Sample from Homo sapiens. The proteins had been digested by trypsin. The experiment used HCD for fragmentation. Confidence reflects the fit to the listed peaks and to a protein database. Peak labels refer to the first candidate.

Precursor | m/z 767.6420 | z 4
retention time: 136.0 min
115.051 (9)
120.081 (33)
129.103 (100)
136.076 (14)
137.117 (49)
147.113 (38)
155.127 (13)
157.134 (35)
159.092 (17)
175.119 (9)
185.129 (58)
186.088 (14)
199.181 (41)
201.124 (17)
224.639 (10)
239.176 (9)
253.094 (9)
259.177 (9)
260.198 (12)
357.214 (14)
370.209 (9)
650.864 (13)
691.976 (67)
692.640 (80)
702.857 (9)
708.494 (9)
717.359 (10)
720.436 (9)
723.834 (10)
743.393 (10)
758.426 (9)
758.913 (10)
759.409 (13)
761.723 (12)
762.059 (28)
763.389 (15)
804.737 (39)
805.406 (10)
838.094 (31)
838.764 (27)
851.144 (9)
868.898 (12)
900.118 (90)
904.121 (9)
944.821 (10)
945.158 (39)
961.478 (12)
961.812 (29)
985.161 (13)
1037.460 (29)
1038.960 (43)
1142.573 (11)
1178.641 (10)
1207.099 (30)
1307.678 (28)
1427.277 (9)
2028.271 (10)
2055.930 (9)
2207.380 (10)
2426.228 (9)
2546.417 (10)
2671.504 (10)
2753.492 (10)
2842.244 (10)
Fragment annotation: 129.103 y1-H2O+, 147.113 y1+, 157.134 a2+, 159.092 immonium W, 185.129 b2+, 357.214 y3-H2O+, 370.209 b4+, 650.864 y12++, 761.723 y20+++, 762.059 y20+++ M+1, 804.737 y21+++, 961.478 y25+++, 961.812 y25+++ M+1, 985.161 y26+++
Likeliest peptide: LAGQWVEQEVEDRPEVKDENAGVLEVK isolated at M+1
How sure: more likely than not
Other contenders: LAGQWVEQ[+0.9840]EVEDRPEVKDENAGVLEVK [less likely]
The extra dalton could be deamidation or an isotope peak.
From protein: Box C/D snoRNA protein 1 (ZNHIT6, Q9NWK9)
Position in protein: 92-118
Measured neutral mass: 3066.539 Da (M+1 peak)